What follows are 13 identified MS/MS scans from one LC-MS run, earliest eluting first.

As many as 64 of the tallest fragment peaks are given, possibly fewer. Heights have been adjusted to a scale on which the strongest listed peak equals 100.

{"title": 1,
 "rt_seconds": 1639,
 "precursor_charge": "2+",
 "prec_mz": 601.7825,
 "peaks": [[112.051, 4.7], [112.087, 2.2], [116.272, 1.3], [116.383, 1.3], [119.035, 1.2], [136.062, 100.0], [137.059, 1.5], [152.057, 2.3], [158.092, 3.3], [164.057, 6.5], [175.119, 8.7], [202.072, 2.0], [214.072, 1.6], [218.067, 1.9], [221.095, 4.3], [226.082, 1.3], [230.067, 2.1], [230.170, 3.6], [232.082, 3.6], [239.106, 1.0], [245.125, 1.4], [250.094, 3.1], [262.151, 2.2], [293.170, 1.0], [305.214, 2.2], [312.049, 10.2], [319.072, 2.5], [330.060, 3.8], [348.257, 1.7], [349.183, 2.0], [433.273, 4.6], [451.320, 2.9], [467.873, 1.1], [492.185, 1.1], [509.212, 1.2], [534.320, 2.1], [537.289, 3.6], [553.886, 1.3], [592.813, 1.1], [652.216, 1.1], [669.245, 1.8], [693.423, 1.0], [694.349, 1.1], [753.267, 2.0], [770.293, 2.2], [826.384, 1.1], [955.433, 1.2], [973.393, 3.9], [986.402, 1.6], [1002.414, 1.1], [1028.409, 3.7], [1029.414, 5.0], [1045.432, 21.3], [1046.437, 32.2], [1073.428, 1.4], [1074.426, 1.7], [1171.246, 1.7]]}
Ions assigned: 175.119: y1, 262.151: y2, 349.183: y3, 509.212: y4, 669.245: y5, 770.293: y6, 433.273: b1, 534.320: b2, 694.349: b3, 158.092: y1-NH3, 245.125: y2-NH3, 492.185: y4-NH3, 652.216: y5-NH3, 753.267: y6-NH3, 112.087: R-NH3 immonium, 305.214: tag ion
Top candidate: [+304.2071]-QTC[+57.0215]C[+57.0215]SSR
Estimated confidence: 90%
Chemical formula: C39[13C]7H80N14[15N]2O17S2
Error: +0.0 ppm
Matched intensity: 14%
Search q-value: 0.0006

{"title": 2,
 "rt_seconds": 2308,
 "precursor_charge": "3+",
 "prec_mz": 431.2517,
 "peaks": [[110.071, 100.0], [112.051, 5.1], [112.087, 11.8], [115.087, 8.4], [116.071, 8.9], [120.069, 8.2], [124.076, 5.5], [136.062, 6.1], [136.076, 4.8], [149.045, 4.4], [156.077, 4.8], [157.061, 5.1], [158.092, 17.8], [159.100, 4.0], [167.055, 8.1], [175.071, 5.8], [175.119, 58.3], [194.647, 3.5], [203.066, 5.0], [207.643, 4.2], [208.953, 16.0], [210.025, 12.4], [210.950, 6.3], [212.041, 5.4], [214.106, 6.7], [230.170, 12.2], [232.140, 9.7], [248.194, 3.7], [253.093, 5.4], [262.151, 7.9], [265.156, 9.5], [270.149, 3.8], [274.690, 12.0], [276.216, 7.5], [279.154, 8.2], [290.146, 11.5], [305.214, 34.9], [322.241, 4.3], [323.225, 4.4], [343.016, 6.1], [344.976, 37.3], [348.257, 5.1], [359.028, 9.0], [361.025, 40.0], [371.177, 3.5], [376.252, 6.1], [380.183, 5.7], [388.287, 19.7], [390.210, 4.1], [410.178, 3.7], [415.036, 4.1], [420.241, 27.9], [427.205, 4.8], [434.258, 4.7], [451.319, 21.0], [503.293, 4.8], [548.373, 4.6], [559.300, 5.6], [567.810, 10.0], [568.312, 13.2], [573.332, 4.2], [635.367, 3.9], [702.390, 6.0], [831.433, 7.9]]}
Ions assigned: 175.119: y1, 262.151: y2, 390.210: y3, 503.293: y4, 702.390: y6, 831.433: y7, 158.092: y1-NH3, 573.332: b2-NH3, 112.087: R-NH3 immonium, 305.214: tag ion
Top candidate: [+304.2071]-REAQLQSR
Estimated confidence: 99%
Chemical formula: C47[13C]7H95N17[15N]2O17
Error: +0.3 ppm
Matched intensity: 22%
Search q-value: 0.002

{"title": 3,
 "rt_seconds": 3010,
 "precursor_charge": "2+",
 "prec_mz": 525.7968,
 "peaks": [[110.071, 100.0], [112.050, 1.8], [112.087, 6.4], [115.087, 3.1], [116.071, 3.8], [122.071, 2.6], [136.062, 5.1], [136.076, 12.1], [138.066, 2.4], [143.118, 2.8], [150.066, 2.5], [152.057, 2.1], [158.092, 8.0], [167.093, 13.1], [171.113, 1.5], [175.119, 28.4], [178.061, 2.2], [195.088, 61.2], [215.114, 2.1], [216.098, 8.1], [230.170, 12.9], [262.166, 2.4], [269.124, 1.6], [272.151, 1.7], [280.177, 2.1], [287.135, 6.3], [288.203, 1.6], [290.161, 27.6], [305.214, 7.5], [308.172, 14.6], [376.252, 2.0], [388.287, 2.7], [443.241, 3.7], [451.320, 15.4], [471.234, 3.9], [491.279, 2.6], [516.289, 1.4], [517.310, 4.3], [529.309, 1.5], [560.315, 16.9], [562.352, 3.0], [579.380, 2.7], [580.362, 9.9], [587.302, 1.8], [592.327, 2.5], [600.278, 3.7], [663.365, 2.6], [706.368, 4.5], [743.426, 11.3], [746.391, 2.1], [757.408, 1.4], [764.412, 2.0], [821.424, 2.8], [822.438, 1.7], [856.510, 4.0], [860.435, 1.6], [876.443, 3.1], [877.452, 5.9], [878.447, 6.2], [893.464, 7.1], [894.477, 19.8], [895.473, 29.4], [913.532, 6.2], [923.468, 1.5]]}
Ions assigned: 175.119: y1, 560.315: y6, 376.252: b1, 491.279: b2, 592.327: b3, 706.368: b5, 158.092: y1-NH3, 215.114: y2-NH3, 272.151: y6-NH3²⁺, 112.087: R-NH3 immonium, 305.214: tag ion
Top candidate: [+304.2071]-ADTGGLGR
Estimated confidence: 90%
Chemical formula: C37[13C]7H76N12[15N]2O15
Error: +0.0 ppm
Matched intensity: 15%
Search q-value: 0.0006

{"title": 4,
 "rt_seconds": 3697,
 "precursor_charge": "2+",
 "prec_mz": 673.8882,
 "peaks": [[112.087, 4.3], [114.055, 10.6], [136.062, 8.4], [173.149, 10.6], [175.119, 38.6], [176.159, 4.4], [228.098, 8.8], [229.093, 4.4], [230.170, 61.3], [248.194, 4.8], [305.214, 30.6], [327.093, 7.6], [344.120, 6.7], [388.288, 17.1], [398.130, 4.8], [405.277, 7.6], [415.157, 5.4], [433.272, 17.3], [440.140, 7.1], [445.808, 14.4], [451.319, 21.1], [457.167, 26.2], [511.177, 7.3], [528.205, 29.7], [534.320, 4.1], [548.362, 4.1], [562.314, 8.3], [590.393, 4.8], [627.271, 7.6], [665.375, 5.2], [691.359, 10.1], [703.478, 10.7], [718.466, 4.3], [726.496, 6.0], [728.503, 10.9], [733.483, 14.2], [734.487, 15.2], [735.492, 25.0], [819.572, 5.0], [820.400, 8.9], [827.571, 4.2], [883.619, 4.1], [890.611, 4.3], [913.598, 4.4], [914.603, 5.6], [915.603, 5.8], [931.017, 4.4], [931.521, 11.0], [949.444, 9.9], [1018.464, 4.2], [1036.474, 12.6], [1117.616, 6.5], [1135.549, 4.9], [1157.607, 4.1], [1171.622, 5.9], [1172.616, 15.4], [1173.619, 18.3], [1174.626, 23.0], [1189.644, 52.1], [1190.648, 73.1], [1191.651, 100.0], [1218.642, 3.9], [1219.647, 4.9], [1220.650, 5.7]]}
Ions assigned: 175.119: y1, 819.572: y4, 890.611: y5, 445.808: y5²⁺, 114.055: b1, 228.098: b2, 457.167: b4, 528.205: b5, 627.271: b6, 590.393: y2-NH3, 703.478: y3-NH3, 440.140: b4-NH3, 511.177: b5-NH3, 665.375: p-NH3²⁺, 344.120: int(NND), 415.157: int(NNDA), 112.087: R-NH3 immonium, 305.214: tag ion
Top candidate: [+42.0106]-ANNDAVLK[+304.2071]R
Estimated confidence: 99%
Chemical formula: C51[13C]7H100N16[15N]2O18
Error: -1.5 ppm
Matched intensity: 25%
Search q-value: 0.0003
Probable second peptide in the scan: [+304.2071]-QEEEESVK[+304.2071]K[+304.2071] (3+, m/z 673.39): 451.319: y1, 562.314: b2, 691.359: b3, 820.400: b4, 883.619: y2, 949.444: b5, 1036.474: b6, 1135.549: b7

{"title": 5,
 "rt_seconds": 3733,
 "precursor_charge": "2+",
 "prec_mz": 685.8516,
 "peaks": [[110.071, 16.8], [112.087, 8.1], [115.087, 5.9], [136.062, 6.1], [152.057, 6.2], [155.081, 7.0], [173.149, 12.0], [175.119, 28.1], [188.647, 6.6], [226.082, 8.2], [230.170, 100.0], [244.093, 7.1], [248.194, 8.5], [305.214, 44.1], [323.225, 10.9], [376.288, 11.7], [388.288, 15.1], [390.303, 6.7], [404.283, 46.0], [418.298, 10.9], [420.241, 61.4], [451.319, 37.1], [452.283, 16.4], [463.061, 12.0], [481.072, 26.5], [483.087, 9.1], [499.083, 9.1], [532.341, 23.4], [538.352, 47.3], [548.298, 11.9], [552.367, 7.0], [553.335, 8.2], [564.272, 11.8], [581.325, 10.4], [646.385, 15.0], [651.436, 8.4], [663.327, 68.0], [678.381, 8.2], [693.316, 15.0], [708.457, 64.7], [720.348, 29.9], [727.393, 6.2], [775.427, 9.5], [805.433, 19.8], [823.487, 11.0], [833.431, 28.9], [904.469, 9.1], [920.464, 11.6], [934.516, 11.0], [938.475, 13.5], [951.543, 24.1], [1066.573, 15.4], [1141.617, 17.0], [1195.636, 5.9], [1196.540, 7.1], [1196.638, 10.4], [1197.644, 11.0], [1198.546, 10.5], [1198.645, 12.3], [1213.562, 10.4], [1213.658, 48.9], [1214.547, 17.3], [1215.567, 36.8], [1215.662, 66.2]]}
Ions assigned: 175.119: y1, 564.272: y5, 693.316: y6, 418.298: b1, 678.381: b3, 390.303: a1, 112.087: R-NH3 immonium, 305.214: tag ion
Top candidate: [+304.2071]-LMEESSTNR
Estimated confidence: 90%
Chemical formula: C49[13C]7H96N14[15N]2O21S
Error: +4.0 ppm
Matched intensity: 10%
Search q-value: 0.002

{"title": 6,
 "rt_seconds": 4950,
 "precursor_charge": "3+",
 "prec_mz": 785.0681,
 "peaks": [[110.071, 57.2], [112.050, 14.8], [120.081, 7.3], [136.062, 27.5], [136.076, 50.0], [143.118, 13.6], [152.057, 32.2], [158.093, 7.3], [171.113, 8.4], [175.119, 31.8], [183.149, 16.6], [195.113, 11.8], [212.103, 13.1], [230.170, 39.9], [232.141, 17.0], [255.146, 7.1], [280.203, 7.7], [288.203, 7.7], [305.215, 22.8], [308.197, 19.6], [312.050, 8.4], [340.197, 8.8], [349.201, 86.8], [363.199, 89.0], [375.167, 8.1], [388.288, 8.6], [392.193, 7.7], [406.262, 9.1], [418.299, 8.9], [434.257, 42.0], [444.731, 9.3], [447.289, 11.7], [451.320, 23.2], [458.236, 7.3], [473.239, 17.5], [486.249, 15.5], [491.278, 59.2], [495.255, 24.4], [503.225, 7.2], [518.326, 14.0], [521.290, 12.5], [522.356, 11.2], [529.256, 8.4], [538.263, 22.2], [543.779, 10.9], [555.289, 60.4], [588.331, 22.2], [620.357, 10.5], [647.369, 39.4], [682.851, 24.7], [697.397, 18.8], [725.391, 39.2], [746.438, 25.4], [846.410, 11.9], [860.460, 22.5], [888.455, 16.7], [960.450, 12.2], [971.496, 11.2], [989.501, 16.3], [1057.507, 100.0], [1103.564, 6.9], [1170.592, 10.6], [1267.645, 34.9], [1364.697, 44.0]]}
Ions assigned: 175.119: y1, 232.141: y2, 458.236: y4, 555.289: y5, 846.410: y7, 960.450: y8, 1057.507: y9, 529.256: y9²⁺, 1170.592: y10, 1267.645: y11, 1364.697: y12, 682.851: y12²⁺, 434.257: b1, 491.278: b2, 588.331: b3, 725.391: b4, 363.199: b4²⁺, 888.455: b5, 444.731: b5²⁺, 989.501: b6, 495.255: b6²⁺, 543.779: b7²⁺, 158.093: y1-NH3, 538.263: y5-NH3, 971.496: b6-H2O, 486.249: b6-H2O²⁺, 406.262: a1, 697.397: a4, 860.460: a5, 195.113: int(PP), 212.103: int(PN), 308.197: int(PPI), 375.167: int(PNY), 503.225: int(PNYQ), 110.071: H immonium, 136.076: Y immonium, 305.215: tag ion
Top candidate: [+304.2071]-EGPHYTPPIPNYQPPEGR
Estimated confidence: 99%
Chemical formula: C101[13C]7H158N26[15N]2O31
Error: +0.1 ppm
Matched intensity: 67%
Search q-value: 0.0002

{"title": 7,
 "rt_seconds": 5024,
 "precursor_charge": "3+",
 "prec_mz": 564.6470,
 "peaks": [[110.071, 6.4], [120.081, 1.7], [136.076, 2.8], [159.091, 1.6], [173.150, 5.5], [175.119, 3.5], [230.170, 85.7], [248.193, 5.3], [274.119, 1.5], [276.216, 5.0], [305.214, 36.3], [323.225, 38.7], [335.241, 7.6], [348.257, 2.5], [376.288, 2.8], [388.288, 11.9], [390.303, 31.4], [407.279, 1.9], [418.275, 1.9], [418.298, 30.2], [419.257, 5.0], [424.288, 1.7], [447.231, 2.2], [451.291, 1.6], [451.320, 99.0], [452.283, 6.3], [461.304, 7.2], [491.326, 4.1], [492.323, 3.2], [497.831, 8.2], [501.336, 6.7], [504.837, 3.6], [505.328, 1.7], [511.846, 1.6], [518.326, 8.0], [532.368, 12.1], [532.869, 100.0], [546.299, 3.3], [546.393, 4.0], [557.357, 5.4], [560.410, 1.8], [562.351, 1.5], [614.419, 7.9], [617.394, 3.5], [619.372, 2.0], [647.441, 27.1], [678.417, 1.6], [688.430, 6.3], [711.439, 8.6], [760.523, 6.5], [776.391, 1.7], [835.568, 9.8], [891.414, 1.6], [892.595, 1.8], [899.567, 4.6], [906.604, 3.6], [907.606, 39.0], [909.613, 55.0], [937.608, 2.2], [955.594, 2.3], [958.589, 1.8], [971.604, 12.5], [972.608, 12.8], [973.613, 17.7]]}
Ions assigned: 175.119: y1, 447.231: y4, 546.299: y5, 776.391: y7, 891.414: y8, 419.257: b1, 518.326: b2, 617.394: b3, 688.430: b4, 305.214: tag ion
Top candidate: [+304.2071]-NVVALDTEVASNR
Estimated confidence: 90%
Chemical formula: C65[13C]7H123N19[15N]2O25
Error: +1.0 ppm
Matched intensity: 9%
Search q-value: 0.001

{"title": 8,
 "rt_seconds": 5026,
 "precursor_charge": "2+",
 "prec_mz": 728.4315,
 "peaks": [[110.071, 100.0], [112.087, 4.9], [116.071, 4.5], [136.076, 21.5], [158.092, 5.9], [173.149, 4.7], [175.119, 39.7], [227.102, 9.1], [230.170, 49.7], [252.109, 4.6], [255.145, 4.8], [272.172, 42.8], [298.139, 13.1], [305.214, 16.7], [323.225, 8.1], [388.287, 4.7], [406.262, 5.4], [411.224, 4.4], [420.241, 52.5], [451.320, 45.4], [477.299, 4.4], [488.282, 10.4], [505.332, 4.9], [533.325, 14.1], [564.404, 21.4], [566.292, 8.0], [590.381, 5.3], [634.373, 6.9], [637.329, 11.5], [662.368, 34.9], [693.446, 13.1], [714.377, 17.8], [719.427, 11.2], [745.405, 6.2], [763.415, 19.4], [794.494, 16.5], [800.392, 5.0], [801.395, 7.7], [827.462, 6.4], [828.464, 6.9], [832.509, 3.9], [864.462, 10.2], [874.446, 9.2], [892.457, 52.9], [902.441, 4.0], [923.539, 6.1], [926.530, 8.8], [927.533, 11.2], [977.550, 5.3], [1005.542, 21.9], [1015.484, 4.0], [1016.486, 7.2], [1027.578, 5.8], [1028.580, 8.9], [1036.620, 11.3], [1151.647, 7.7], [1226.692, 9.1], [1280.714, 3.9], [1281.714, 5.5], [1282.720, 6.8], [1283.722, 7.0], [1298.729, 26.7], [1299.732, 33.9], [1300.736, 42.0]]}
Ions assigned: 451.320: y1, 564.404: y2, 693.446: y3, 794.494: y4, 923.539: y5, 1036.620: y6, 420.241: b1, 533.325: b2, 662.368: b3, 763.415: b4, 892.457: b5, 1005.542: b6, 745.405: b4-H2O, 874.446: b5-H2O, 505.332: a2, 634.373: a3, 864.462: a5, 977.550: a6, 719.427: p-H2O²⁺, 305.214: tag ion
Top candidate: [+304.2071]-DLETEIK[+304.2071]
Estimated confidence: 90%
Other candidates: [+304.2071]-DLETELK[+304.2071] (5%)
Mass alone cannot separate the I and L versions.
Chemical formula: C52[13C]14H112N10[15N]4O21
Error: +0.5 ppm
Matched intensity: 38%
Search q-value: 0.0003
Probable second peptide in the scan: [+304.2071]-TC[+57.0215]AYTNHTVLPEALER (3+, m/z 727.04): 175.119: y1, 488.282: y4, 566.292: b2, 637.329: b3, 714.377: y6, 800.392: b4, 827.462: y7, 926.530: y8, 1015.484: b6, 1027.578: y9

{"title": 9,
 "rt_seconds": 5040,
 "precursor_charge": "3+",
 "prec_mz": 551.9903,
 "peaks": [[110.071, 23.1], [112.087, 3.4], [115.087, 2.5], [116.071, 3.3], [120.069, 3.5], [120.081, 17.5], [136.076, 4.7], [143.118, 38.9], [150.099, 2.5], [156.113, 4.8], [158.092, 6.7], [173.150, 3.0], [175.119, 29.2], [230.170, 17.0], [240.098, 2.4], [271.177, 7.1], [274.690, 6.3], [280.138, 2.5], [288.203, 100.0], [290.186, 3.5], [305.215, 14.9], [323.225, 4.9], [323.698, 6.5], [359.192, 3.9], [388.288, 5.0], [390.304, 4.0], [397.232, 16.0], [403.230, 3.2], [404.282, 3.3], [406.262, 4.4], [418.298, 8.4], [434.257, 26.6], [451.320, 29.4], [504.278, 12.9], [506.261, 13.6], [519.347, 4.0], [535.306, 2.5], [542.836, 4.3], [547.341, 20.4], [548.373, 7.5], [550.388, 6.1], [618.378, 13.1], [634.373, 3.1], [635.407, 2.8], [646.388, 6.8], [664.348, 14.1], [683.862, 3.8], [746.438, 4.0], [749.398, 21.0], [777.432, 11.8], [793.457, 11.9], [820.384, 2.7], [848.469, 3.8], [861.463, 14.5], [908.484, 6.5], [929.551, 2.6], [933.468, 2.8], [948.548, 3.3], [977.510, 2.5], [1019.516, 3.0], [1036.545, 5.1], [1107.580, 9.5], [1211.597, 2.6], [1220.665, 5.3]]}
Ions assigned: 451.320: y1, 548.373: y2, 274.690: y2²⁺, 635.407: y3, 406.262: b1, 535.306: b2, 664.348: b3, 777.432: b4, 618.378: y3-NH3, 746.438: y4-H2O, 305.215: tag ion
Top candidate: [+304.2071]-TEELIESPK[+304.2071]
Estimated confidence: 90%
Chemical formula: C61[13C]14H126N12[15N]4O24
Error: +0.5 ppm
Matched intensity: 17%
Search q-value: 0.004

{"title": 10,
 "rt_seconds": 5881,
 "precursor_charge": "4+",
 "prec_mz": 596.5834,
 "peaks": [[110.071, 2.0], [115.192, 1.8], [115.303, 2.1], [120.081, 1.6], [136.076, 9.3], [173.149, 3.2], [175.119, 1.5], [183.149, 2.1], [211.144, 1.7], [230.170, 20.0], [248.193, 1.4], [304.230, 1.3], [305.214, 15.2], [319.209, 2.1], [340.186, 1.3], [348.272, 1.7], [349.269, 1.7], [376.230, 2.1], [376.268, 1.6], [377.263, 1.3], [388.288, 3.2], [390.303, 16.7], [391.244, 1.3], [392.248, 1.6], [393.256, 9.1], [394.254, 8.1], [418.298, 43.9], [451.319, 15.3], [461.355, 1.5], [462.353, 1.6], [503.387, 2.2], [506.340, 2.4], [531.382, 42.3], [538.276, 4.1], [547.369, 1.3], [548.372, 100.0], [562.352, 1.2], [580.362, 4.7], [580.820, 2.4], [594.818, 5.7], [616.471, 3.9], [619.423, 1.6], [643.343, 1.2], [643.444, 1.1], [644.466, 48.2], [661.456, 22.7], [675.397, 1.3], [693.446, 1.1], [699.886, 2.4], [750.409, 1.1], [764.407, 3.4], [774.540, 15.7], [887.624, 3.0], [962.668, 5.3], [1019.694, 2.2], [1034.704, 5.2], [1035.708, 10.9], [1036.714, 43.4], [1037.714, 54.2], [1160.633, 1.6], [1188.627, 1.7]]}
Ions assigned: 451.319: y1, 580.362: y2, 693.446: y3, 538.276: b7²⁺, 1188.627: b8, 594.818: b8²⁺, 643.343: b9²⁺, 699.886: b10²⁺, 764.407: b11²⁺, 562.352: y2-H2O, 1160.633: a8, 136.076: Y immonium, 305.214: tag ion
Top candidate: [+304.2071]-GRNEEQGIPLEYLEK[+304.2071]
Estimated confidence: 90%
Chemical formula: C93[13C]14H173N23[15N]4O33
Error: +0.2 ppm
Matched intensity: 12%
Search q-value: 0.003

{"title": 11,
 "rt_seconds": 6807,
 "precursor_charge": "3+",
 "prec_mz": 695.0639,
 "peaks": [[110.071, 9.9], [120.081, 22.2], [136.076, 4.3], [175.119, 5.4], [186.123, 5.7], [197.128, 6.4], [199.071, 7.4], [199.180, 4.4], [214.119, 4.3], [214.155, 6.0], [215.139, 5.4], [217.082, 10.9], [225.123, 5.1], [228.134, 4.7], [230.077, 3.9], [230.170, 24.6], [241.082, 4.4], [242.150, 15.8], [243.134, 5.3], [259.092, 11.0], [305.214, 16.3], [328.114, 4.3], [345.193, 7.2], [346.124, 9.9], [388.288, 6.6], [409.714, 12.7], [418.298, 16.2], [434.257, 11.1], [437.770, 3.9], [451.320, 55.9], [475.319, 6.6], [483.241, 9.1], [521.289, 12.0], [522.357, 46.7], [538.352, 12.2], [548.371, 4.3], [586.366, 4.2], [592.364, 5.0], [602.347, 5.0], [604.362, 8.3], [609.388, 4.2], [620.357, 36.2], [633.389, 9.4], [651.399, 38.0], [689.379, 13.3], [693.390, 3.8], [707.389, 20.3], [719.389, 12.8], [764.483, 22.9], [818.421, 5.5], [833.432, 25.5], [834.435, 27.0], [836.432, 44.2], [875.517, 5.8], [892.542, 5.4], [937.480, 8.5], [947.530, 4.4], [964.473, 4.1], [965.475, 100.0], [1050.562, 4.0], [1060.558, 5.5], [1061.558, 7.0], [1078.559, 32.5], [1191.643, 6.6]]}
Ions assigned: 451.320: y1, 522.357: y2, 651.399: y3, 764.483: y4, 892.542: y5, 434.257: b1, 521.289: b2, 620.357: b3, 707.389: b4, 836.432: b5, 965.475: b6, 1078.559: b7, 1191.643: b8, 633.389: y3-H2O, 875.517: y5-NH3, 437.770: y5-H2O²⁺, 602.347: b3-H2O, 818.421: b5-H2O, 1060.558: b7-H2O, 592.364: a3, 937.480: a6, 1050.562: a7, 199.071: int(SE-H2O), 214.155: int(LQ-CO), 215.139: int(EL-CO), 217.082: int(SE), 225.123: int(EL-H2O), 241.082: int(EE-H2O), 242.150: int(LQ), 243.134: int(EL), 259.092: int(EE), 328.114: int(SEE-H2O), 346.124: int(SEE), 305.214: tag ion, 1061.558: b7-H2O M+1
Top candidate: [+304.2071]-ESVSEELLQLEAK[+304.2071]
Estimated confidence: 99%
Chemical formula: C79[13C]14H157N17[15N]4O31
Error: -0.3 ppm
Matched intensity: 68%
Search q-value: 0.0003
Probable second peptide in the scan: [+304.2071]-LGEDNINVVEGNEQFISASK[+304.2071] (4+, m/z 693.62): 475.319: b2, 538.352: y2, 604.362: b3, 609.388: y3, 719.389: b4, 833.432: b5

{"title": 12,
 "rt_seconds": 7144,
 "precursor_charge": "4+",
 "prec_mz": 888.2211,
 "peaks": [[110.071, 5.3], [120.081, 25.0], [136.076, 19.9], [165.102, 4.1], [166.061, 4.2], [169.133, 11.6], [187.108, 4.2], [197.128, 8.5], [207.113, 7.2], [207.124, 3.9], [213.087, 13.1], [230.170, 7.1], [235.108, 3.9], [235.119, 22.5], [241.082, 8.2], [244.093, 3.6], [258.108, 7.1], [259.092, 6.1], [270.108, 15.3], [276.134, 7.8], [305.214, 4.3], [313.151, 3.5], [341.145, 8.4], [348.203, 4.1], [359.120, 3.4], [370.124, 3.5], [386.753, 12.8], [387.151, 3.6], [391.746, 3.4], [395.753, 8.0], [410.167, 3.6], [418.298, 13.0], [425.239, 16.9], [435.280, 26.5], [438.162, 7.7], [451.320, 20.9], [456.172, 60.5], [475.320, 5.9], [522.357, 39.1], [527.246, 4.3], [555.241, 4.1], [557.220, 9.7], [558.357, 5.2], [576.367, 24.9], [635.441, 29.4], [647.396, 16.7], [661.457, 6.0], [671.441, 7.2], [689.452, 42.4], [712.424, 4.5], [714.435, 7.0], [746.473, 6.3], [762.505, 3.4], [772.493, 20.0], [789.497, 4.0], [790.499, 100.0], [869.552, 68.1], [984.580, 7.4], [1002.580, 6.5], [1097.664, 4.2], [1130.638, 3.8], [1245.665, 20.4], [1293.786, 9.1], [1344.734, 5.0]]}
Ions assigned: 451.320: y1, 522.357: y2, 635.441: y3, 772.493: y4, 386.753: y4²⁺, 869.552: y5, 435.280: y5²⁺, 984.580: y6, 1097.664: y7, 1293.786: y9, 647.396: y9²⁺, 418.298: b1, 475.320: b2, 576.367: b3, 689.452: b4, 790.499: b5, 1002.580: b7, 1130.638: b9, 1245.665: b10, 1344.734: b11, 558.357: b3-H2O, 671.441: b4-H2O, 661.457: a4, 762.505: a5, 169.133: int(PV-CO), 197.128: int(PV), 207.113: int(SF-CO), 207.124: int(PH-CO), 213.087: int(PD), 235.108: int(SF), 235.119: int(PH), 241.082: int(EE-H2O), 244.093: int(DGA), 258.108: int(QE), 259.092: int(EE), 270.108: int(PDG), 276.134: int(FQ), 341.145: int(PDGA), 348.203: int(PHL), 359.120: int(DGAD), 387.151: int(QEE), 425.239: int(PVLD), 456.172: int(PDGAD), 555.241: int(PDGADV), 110.071: H immonium, 120.081: F immonium, 136.076: Y immonium, 305.214: tag ion
Top candidate: [+304.2071]-LGTITPDGADVYSFQEEEPVLDPHLAK[+304.2071]
Estimated confidence: 99%
Chemical formula: C148[13C]14H251N33[15N]4O51
Error: +0.5 ppm
Matched intensity: 90%
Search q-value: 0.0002

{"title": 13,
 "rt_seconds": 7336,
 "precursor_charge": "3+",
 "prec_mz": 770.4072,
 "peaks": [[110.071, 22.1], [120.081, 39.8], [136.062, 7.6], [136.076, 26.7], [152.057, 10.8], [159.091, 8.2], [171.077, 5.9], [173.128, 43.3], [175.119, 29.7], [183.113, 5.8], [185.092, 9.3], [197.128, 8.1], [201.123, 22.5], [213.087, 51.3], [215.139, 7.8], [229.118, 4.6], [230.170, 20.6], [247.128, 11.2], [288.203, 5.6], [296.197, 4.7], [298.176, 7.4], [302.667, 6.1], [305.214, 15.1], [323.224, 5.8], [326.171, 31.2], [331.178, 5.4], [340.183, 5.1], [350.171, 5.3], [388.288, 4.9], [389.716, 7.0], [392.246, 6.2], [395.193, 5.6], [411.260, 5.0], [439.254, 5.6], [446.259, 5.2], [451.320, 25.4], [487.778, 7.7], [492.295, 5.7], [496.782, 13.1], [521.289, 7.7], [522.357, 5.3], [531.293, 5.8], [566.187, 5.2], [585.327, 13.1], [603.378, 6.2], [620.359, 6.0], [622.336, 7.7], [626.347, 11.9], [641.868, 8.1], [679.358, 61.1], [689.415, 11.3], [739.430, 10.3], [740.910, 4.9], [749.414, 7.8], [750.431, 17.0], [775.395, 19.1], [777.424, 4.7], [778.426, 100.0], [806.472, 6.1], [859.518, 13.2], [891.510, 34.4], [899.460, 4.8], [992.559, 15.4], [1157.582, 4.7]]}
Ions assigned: 247.128: y2, 392.246: b1, 521.289: b2, 622.336: b3, 679.358: b4, 778.426: b5, 891.510: b6, 992.559: b7, 229.118: y2-H2O, 750.431: a5, 326.171: int(IPD), 439.254: int(IPDI), 305.214: tag ion
Top candidate: [+304.2071]-SETGVITSSGSNIPDIISLD
Estimated confidence: 90%
Chemical formula: C92[13C]7H166N22[15N]2O38
Error: +1.2 ppm
Matched intensity: 35%
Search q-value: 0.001

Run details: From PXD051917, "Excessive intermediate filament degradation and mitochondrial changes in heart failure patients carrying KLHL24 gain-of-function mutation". Derived from Homo sapiens. Digestion: trypsin. Acquisition: HCD on Orbitrap Exploris 480.